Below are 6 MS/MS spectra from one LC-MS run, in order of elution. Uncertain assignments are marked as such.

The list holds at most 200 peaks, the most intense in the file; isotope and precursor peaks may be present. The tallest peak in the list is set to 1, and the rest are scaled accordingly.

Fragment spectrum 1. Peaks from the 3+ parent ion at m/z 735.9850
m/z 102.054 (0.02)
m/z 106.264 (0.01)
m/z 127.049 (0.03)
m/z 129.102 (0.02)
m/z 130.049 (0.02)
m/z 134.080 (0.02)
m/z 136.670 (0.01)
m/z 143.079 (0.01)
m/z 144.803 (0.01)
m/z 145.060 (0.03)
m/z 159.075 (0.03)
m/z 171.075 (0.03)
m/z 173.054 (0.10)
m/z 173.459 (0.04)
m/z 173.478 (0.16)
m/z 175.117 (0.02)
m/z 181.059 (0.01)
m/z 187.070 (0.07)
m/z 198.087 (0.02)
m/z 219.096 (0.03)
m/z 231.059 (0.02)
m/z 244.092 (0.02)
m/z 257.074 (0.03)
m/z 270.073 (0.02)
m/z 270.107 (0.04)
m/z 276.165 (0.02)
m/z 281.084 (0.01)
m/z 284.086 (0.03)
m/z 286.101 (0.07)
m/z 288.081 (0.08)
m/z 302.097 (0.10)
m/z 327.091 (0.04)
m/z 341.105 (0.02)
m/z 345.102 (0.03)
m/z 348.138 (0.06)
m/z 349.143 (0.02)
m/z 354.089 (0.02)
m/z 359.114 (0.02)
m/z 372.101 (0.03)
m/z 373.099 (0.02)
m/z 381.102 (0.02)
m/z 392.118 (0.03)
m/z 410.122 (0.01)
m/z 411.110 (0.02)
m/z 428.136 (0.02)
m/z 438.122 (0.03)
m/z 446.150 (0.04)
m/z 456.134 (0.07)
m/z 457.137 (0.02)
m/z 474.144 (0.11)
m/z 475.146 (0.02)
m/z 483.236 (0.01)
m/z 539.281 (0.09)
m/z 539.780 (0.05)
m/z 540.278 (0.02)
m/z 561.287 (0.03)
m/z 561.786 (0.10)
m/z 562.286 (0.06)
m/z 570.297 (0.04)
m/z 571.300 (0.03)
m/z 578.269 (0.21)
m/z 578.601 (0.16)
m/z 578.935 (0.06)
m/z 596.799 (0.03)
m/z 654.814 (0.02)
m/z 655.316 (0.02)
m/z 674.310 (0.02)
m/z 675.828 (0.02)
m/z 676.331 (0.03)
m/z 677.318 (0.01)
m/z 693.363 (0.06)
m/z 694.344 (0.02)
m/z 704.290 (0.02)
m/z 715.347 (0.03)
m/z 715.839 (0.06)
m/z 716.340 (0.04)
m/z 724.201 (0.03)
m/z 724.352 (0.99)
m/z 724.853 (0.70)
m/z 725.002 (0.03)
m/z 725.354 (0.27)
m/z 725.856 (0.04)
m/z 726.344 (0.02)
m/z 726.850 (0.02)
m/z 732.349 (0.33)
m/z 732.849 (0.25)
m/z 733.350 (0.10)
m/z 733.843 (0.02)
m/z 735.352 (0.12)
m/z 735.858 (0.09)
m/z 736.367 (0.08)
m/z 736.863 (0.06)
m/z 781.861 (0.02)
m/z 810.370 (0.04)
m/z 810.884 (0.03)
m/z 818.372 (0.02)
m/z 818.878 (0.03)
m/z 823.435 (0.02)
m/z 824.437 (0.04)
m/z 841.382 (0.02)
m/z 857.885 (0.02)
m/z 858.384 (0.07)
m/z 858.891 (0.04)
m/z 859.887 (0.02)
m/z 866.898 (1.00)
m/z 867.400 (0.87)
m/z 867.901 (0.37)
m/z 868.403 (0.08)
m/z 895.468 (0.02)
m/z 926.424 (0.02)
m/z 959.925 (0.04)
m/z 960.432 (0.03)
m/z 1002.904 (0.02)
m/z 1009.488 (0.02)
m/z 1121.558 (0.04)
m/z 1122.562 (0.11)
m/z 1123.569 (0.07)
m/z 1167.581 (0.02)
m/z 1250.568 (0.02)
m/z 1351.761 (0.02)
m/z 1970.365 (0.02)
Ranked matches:
1) GDDGEP(ox)GDPGTDNNRP(ox)GPPGPR (0.40)
2) GDDGEP(ox)GDPGTDNNRPGPP(ox)GPR (0.25)
3) anything else (0.35)
Fragment ions for the leading candidate:
102.05: E immonium
143.08: int. P(ox)G-CO
145.06: a2
159.08: int. GT
171.08: int. P(ox)G
173.05: b2
175.12: y1
187.07: int. GE
231.06: int. DD
270.07: b3-H2O
270.11: int. GDP
284.09: int. DGE-H2O
286.10: int. P(ox)GD
288.08: b3
302.10: int. DGE
327.09: b4-H2O
345.10: b4
446.15: a5
456.13: b5-H2O
457.14: b5-H2O iso1
474.14: b5
475.15: b5 iso1
539.28: y10++
539.78: y10++ iso1
540.28: y10++ iso2
596.80: y11++
675.83: y13++
676.33: y7-NH3
693.36: y7
715.35: y14-H2O++
715.84: y14-NH3++
716.34: y14-NH3++ iso1
724.35: y14++
724.85: y14++ iso1
725.35: y14++ iso2
725.86: y14++ iso3
781.86: y15++
810.37: y16++
857.89: y17-H2O++
858.38: y17-NH3++
858.89: y17-NH3++ iso1
866.90: y17++
867.40: y17++ iso1
867.90: y17++ iso2
868.40: y17++ iso3
959.93: y19++
960.43: y19++ iso1

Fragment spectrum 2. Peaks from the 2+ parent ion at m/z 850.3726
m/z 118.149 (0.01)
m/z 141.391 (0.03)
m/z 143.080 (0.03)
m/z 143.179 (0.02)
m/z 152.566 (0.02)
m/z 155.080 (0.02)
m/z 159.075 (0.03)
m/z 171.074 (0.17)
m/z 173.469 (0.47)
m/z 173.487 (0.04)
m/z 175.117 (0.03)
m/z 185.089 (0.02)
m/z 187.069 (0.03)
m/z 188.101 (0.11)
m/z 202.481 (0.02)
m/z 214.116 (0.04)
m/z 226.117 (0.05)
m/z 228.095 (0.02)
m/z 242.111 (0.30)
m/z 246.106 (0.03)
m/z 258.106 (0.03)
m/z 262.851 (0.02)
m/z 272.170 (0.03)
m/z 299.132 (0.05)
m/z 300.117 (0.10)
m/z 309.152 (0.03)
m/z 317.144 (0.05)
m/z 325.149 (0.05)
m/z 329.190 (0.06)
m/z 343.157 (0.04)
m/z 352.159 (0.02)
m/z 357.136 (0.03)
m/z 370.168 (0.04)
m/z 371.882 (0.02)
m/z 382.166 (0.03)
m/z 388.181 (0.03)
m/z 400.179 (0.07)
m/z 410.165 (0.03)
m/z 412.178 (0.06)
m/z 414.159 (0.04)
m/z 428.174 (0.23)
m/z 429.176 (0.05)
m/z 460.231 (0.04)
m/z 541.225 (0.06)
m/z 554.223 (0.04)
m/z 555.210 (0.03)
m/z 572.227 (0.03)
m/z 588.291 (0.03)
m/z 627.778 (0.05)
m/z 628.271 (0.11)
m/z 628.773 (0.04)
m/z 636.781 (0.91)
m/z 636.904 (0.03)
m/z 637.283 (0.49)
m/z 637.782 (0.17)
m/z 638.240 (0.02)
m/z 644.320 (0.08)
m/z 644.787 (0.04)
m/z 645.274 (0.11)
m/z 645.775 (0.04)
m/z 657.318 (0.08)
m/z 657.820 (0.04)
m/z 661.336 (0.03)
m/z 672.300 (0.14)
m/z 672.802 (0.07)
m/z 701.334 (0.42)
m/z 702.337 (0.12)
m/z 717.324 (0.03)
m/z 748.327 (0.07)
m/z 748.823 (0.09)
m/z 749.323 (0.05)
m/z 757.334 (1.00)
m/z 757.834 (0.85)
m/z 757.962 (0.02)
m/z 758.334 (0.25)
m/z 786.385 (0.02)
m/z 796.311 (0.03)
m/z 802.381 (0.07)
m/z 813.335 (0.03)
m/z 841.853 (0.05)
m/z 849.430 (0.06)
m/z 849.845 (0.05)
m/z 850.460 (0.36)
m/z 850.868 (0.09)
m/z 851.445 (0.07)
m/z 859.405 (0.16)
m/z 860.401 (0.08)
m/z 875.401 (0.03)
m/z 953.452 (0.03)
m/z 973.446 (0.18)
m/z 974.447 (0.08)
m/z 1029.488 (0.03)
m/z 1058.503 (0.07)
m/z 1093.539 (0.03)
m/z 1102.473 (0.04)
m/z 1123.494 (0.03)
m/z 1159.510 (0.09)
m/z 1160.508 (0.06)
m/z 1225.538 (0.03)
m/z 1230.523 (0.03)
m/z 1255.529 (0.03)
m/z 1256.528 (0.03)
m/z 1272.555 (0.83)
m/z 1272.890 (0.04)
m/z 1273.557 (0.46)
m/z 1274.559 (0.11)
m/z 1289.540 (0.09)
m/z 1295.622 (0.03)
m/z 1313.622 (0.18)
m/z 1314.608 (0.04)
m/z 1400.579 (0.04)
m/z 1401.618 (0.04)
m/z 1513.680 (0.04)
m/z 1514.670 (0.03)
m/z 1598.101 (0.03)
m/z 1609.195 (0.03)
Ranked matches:
1) GEP(ox)GAP(ox)GENGTP(ox)GAMGPR (0.90)
Share of listed intensity explained: 73%
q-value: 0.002
Fragment ions:
143.08: int. P(ox)G-CO
155.08: int. GP
159.08: a2
171.07: int. P(ox)G
175.12: y1
185.09: int. AP(ox)
187.07: b2
242.11: int. P(ox)GA
272.17: y2
299.13: int. GAP(ox)G
300.12: b3
329.19: y3
343.16: int. TP(ox)GA
357.14: b4
400.18: a5
410.17: b5-H2O
412.18: int. P(ox)GAP(ox)G
414.16: int. P(ox)GEN
428.17: b5
429.18: b5 iso1
460.23: y4
541.23: b6
572.23: int. P(ox)GENGT
588.29: y6
627.78: y13-H2O++
628.27: y13-NH3++
628.77: y13-NH3++ iso1
636.78: y13++
637.28: y13++ iso1
637.78: y13++ iso2
672.30: y14++
672.80: y14++ iso1
701.33: y7
702.34: y7 iso1
748.33: y16-H2O++
748.82: y16-NH3++
749.32: y16-NH3++ iso1
757.33: y16++
757.83: y16++ iso1
758.33: y16++ iso2
802.38: y8
813.34: y17-NH3++
841.85: precursor-NH3++
859.41: y9
860.40: y9 iso1
973.45: y10
974.45: y10 iso1
1102.47: y11
1159.51: y12
1160.51: y12 iso1
1255.53: y13-NH3
1256.53: y13-NH3 iso1
1272.56: y13
1273.56: y13 iso1
1274.56: y13 iso2
1513.68: y16

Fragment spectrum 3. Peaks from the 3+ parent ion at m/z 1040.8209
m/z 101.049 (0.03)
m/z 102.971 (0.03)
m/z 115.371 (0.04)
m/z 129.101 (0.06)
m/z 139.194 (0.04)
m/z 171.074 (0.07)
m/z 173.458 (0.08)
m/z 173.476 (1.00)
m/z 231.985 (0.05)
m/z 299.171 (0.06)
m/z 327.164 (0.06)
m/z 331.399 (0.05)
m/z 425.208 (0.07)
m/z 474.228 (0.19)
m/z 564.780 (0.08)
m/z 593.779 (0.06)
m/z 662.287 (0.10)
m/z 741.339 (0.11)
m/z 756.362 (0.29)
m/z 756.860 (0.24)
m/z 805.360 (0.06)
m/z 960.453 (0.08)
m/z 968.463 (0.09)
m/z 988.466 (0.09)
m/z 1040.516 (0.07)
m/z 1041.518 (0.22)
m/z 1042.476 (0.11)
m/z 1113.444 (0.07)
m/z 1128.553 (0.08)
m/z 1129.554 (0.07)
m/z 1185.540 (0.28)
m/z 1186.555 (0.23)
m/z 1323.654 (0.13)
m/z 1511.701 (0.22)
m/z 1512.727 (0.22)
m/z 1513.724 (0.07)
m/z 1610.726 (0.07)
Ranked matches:
1) GAP(ox)GSAGNDGAKGEPGAAGAP(ox)GGVGPAGLQGMP(ox)GER (0.30)
2) anything else (0.70)
Fragment ions:
299.17: int. GLQ
327.16: int. P(ox)GGV
474.23: y4
564.78: y11++
662.29: y6
741.34: b18++
756.36: y16++
756.86: y16++ iso1
805.36: b20++
960.45: y9
968.46: y22++
1128.55: y11
1129.55: y11 iso1
1185.54: y12
1323.65: y14-H2O
1511.70: y16

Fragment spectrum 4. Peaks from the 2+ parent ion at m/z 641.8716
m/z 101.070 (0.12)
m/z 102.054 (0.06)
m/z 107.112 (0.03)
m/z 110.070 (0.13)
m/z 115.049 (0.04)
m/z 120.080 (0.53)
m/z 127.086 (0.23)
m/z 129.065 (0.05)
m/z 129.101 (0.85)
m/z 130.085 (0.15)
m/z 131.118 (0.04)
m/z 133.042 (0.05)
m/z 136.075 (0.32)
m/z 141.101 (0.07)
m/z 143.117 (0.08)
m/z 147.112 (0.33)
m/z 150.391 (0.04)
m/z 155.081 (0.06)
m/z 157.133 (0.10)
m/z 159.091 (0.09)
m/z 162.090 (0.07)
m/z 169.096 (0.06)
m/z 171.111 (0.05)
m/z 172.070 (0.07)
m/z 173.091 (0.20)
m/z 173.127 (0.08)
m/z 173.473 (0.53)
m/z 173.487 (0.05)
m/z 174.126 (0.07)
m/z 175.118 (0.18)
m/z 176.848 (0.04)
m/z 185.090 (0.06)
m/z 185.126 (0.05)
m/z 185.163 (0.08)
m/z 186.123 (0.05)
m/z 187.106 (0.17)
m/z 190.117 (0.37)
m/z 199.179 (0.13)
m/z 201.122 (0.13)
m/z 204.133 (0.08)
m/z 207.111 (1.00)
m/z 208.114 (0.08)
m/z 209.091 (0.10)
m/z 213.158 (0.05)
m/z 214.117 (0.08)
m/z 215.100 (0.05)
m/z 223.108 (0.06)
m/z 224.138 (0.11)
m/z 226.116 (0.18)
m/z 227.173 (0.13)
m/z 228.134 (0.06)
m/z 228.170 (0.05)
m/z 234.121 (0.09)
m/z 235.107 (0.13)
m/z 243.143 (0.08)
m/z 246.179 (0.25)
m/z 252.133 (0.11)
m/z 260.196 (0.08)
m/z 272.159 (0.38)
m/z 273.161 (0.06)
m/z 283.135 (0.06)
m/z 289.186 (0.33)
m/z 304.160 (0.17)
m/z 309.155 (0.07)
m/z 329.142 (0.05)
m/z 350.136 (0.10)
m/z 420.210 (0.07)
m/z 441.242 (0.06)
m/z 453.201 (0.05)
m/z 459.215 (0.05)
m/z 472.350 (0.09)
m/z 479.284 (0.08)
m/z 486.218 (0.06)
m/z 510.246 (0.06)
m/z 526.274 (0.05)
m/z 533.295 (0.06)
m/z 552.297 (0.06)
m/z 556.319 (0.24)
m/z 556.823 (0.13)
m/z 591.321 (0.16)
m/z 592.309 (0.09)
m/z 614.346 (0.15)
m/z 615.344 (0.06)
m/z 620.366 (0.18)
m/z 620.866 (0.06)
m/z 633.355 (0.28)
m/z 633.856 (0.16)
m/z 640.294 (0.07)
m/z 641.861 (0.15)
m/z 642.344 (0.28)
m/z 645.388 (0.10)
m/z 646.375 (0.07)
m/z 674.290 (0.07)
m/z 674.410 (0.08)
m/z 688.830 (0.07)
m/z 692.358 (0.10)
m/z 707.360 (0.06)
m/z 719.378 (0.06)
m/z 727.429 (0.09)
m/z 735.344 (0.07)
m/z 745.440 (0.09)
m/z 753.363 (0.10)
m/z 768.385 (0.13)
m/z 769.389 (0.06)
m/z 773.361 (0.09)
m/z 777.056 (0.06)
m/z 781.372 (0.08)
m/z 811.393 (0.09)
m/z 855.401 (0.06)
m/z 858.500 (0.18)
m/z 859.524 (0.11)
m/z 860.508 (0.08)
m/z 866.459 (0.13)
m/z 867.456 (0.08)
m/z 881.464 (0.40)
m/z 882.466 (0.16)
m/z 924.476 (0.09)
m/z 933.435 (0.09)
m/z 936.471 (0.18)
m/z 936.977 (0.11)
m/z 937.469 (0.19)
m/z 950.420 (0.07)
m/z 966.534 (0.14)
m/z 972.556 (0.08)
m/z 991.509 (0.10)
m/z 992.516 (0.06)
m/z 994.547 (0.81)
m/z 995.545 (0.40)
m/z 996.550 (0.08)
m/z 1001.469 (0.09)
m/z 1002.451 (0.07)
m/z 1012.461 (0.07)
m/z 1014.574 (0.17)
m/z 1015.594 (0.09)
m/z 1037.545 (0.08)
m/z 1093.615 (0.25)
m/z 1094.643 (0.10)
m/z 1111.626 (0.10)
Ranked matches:
1) (carb)-KPGPSVSDLIVK (0.90)
Share of listed intensity explained: 21%
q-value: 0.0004
Fragment ions:
129.10: y1-H2O
130.09: y1-NH3
147.11: y1
228.17: y2-H2O
246.18: y2
252.13: b2-NH3
309.16: b3-NH3
472.35: y4
479.28: y9++
556.32: y11++
556.82: y11++ iso1
591.32: b6-H2O
592.31: b6-NH3
633.36: precursor-NH3++
633.86: precursor-NH3++ iso1
674.41: y6
811.39: b8
860.51: y8
924.48: b9
1014.57: y10
1037.55: b10
1093.62: y11-H2O
1111.63: y11

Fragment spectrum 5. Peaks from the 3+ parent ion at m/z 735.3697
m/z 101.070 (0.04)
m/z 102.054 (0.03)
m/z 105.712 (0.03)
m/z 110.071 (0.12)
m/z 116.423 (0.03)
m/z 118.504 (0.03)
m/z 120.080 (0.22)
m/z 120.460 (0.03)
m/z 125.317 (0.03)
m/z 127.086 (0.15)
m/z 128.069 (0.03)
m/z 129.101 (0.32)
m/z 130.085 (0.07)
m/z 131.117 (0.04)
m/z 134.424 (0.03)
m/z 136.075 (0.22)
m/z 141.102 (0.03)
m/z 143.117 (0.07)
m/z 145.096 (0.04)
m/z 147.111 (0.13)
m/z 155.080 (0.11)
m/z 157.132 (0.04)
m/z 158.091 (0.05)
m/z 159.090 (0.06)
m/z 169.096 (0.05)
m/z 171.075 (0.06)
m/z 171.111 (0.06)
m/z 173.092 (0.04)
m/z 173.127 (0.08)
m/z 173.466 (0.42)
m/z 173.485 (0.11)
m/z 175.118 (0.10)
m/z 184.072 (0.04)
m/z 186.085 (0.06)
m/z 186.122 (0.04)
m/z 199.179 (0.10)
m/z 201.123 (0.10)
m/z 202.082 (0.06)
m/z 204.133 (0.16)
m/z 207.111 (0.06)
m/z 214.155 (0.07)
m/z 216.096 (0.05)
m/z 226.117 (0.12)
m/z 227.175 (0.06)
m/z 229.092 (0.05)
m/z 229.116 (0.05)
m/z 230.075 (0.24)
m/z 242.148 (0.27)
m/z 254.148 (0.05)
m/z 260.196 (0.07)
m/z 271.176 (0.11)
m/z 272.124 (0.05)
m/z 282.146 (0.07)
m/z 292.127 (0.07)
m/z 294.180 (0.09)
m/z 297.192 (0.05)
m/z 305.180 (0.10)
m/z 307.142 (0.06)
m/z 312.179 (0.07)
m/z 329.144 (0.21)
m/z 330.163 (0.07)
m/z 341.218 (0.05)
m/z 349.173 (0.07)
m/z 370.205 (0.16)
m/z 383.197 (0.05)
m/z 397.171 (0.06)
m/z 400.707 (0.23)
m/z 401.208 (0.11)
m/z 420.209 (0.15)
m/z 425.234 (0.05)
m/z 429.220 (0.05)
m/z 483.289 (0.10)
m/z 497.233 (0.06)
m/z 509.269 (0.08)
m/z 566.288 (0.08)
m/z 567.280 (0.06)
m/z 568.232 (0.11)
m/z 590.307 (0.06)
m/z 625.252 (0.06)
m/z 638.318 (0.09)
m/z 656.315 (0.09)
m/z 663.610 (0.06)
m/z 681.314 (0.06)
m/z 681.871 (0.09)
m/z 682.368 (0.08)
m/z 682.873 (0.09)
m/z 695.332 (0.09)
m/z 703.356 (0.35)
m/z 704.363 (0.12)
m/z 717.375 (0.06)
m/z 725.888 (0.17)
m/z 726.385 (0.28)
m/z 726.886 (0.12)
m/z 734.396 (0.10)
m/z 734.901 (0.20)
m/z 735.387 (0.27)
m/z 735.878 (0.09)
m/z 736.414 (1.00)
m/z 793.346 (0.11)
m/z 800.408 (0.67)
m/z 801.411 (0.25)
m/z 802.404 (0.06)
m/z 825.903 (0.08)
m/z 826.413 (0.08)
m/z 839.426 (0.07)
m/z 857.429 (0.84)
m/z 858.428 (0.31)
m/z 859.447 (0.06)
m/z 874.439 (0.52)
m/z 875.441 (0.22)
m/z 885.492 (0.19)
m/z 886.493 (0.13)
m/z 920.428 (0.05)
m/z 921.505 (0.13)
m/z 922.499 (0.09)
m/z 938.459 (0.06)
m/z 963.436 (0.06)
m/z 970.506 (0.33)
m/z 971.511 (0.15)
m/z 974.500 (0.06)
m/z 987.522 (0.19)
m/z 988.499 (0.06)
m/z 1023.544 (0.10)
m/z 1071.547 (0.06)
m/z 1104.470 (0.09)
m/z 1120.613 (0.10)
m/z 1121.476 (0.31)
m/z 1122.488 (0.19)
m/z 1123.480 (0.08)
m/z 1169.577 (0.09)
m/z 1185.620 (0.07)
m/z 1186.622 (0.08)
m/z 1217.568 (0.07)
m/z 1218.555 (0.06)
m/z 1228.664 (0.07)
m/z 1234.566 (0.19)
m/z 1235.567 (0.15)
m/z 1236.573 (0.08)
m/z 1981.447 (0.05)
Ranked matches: unassigned

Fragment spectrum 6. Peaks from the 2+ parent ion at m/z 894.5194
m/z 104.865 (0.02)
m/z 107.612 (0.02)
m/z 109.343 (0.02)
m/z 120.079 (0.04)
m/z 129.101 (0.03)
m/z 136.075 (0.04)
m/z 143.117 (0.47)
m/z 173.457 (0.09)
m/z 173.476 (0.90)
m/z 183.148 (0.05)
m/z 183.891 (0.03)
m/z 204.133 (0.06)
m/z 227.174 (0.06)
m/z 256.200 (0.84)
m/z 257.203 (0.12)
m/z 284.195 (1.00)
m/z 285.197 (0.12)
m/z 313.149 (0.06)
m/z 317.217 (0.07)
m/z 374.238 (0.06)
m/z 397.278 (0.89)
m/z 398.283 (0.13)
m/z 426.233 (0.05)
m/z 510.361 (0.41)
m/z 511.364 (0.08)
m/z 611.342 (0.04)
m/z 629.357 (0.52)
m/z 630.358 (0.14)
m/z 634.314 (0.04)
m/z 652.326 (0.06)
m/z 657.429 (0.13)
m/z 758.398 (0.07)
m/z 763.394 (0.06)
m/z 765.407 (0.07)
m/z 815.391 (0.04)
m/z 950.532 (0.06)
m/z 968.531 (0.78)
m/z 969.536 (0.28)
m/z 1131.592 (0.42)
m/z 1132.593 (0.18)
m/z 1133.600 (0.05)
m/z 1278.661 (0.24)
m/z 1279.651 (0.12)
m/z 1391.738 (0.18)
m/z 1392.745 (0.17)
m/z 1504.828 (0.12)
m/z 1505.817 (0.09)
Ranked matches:
1) (cam)-ILILFYPLEPSQIGK (0.75)
2) anything else (0.25)
Fragment ions:
120.08: F immonium
129.10: y1-H2O
136.08: Y immonium
143.12: a1
204.13: y2
227.17: int. LI
256.20: a2
257.20: a2 iso1
284.20: b2
285.20: b2 iso1
313.15: int. PSQ
317.22: y3
374.24: int. ILF
397.28: b3
398.28: b3 iso1
426.23: int. PSQI
510.36: b4
511.36: b4 iso1
611.34: y6-H2O
629.36: y6
630.36: y6 iso1
652.33: int. PLEPSQ
657.43: b5
758.40: y7
968.53: y9
969.54: y9 iso1
1131.59: y10
1132.59: y10 iso1
1133.60: y10 iso2
1278.66: y11
1391.74: y12
1392.75: y12 iso1
1504.83: y13

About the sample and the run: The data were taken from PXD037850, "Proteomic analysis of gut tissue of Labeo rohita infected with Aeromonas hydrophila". The sample comes from Labeo rohita. The sample: material: intestine tissue; treatment: vehicle (PBS injection); time: 48 hours post infection. The proteins were cleaved with trypsin. Spectra from Orbitrap Fusion, fragmentation method HCD.